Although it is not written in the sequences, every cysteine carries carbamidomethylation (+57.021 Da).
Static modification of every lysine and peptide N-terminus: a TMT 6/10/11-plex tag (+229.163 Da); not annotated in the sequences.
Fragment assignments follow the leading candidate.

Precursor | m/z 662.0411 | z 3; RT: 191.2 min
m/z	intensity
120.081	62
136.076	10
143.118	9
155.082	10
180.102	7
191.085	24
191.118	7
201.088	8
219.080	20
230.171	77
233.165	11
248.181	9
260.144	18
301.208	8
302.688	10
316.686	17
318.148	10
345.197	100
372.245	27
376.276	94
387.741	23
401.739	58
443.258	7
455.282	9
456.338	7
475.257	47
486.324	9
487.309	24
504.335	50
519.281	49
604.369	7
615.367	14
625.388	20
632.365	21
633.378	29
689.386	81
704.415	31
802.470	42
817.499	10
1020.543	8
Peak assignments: 376.276 = y1; 504.335 = y2; 633.378 = y3; 704.415 = y4; 817.499 = y5; 301.208 = b1; 372.245 = b2; 519.281 = b3; 632.365 = b4; 689.386 = b5; 802.470 = b6; 1020.543 = b8; 486.324 = y2-H2O; 487.309 = y2-NH3; 615.367 = y3-H2O; 455.282 = b3-CH4SO; 625.388 = b5-CH4SO; 604.369 = a4; 191.085 = internal-AM(ox)-CO; 201.088 = internal-AE; 219.080 = internal-AM(ox); 318.148 = internal-M(ox)IG; 120.081 = imm. F; 230.171 = tag ion
Matches:
* AAM(ox)IGIM(ox)AFLAEQK: 0.99
Modified residues: oxidation on M3 and oxidation on M7 | Precursor mass error: +3.8 ppm | Explained intensity: 68% | Backbone bonds with an ion: 12 of 13 | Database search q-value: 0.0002

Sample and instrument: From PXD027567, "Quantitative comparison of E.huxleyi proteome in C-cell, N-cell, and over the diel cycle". Organism(s): Emiliania huxleyi. The protein sample was treated with trypsin for digestion. Spectra were recorded on Q Exactive HF using HCD fragmentation.